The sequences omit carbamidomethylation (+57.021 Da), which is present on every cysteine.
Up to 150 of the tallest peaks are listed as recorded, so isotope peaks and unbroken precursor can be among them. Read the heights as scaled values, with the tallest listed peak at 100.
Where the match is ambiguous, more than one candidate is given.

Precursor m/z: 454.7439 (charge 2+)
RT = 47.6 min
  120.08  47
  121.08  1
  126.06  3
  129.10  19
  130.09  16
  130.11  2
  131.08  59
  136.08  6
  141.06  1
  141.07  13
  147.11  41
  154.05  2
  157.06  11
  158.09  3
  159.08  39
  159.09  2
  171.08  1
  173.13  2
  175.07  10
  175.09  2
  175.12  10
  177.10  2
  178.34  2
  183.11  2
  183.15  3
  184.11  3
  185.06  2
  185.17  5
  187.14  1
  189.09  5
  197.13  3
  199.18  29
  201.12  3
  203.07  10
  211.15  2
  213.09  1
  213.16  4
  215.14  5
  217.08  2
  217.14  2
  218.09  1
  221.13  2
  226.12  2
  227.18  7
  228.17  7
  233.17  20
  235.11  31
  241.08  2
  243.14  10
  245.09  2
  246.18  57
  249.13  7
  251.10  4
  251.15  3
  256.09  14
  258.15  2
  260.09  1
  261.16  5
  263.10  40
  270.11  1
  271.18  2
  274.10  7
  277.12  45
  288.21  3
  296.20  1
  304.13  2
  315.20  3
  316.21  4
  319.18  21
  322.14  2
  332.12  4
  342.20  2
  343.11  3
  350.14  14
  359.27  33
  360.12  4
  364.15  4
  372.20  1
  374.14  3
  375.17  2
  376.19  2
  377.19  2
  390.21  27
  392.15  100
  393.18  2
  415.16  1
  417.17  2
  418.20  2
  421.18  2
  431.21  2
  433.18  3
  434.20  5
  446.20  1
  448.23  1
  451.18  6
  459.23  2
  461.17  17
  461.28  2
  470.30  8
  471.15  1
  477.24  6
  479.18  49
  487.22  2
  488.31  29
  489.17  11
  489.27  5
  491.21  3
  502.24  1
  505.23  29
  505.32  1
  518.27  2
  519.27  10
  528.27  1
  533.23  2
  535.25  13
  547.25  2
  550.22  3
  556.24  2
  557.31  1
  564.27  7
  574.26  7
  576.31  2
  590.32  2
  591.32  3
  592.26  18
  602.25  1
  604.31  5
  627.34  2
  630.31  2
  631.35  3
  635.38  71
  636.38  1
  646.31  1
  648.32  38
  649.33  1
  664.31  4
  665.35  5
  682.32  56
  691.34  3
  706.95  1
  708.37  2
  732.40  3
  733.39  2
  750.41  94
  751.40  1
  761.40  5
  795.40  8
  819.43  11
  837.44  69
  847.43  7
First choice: ASDFEIVK (99%)
Bond coverage: 7 of 7
Observed mass: 907.473 Da
Residues whose order the peaks leave open: none
Peaks accounted for: 120.08 [F immonium], 121.08 [F immonium iso1], 129.10 [y1-18], 130.09 [y1-17], 130.11 [y1-18 iso1], 131.08 [a2], 141.07 [b2-18], 147.11 [y1], 159.08 [b2], 175.07 [int. SD-28], 185.06 [int. SD-18], 185.17 [int. IV-28], 203.07 [int. SD], 213.16 [int. IV], 215.14 [int. EI-28], 228.17 [y2-18], 235.11 [int. DF-28], 243.14 [int. EI], 246.18 [y2], 249.13 [int. FE-28], 256.09 [b3-18], 263.10 [int. DF], 274.10 [b3], 277.12 [int. FE], 342.20 [int. EIV], 350.14 [int. SDF], 359.27 [y3], 372.20 [int. FEI-18], 374.14 [int. DFE-18], 390.21 [int. FEI], 392.15 [int. DFE], 393.18 [a4], 421.18 [b4], 470.30 [y4-18], 479.18 [int. SDFE], 488.31 [y4], 505.23 [int. DFEI], 550.22 [b5], 635.38 [y5], 636.38 [y5 iso1], 732.40 [y6-18], 733.39 [y6-17], 750.41 [y6], 819.43 [y7-18], 837.44 [y7]

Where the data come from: For digestion, trypsin was used. The instrument was Orbitrap Fusion Lumos, and the fragmentation method was HCD.